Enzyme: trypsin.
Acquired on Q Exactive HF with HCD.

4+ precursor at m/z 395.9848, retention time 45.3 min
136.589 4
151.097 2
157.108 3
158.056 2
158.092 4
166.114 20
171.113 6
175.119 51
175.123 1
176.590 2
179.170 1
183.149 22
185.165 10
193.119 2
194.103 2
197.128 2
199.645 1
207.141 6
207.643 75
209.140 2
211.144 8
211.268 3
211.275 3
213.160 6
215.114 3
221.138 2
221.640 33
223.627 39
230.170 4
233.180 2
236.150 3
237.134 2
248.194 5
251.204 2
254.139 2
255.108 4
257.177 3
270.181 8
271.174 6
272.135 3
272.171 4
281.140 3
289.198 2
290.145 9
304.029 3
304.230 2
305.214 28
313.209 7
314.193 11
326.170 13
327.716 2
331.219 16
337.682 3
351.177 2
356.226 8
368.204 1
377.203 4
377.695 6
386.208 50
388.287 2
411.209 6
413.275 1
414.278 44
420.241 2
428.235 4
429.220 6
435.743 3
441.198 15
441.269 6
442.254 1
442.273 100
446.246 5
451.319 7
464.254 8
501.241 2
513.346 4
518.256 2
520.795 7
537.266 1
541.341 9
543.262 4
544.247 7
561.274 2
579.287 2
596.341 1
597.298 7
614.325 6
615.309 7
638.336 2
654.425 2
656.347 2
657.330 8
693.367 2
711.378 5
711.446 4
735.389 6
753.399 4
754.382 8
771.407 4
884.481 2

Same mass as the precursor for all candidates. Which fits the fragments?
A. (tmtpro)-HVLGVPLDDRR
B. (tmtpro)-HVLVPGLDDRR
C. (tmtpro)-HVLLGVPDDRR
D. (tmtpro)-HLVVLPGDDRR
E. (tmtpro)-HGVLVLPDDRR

A - (tmtpro)-HVLGVPLDDRR. How many b and y ions does each candidate match? 21 for A, 16 for B, 15 for C, 12 for D and 14 for E.

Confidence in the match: 0.99
Assignments: {"157.108": "y1-H2O", "158.092": "y1-NH3", "166.114": "y2(2+)", "171.113": "LG internal", "175.119": "y1", "183.149": "PL-CO internal", "185.165": "VL-CO internal", "197.128": "VP internal", "211.144": "PL internal", "213.160": "VL internal", "215.114": "y3-NH3(2+)", "221.640": "b1(2+)", "223.627": "y3(2+)", "270.181": "VLG internal", "271.174": "b2(2+)", "272.135": "y4-H2O(2+)", "281.140": "y4(2+)", "305.214": "whole tag", "313.209": "y2-H2O", "314.193": "y2-NH3", "326.170": "PLD internal", "327.716": "b3(2+)", "331.219": "y2", "337.682": "y5(2+)", "356.226": "b4(2+)", "377.203": "y6-H2O(2+)", "377.695": "y6-NH3(2+)", "386.208": "y6(2+)", "414.278": "a1", "428.235": "y3-H2O", "429.220": "y3-NH3", "435.743": "y7(2+)", "441.198": "PLDD internal", "442.273": "b1", "446.246": "y3", "464.254": "y8(2+)", "513.346": "a2", "520.795": "y9(2+)", "541.341": "b2", "543.262": "y4-H2O", "544.247": "y4-NH3", "561.274": "y4", "597.298": "PLDDR internal", "654.425": "b3", "656.347": "y5-H2O", "657.330": "y5-NH3", "711.446": "b4", "753.399": "y6-H2O", "754.382": "y6-NH3", "771.407": "y6"}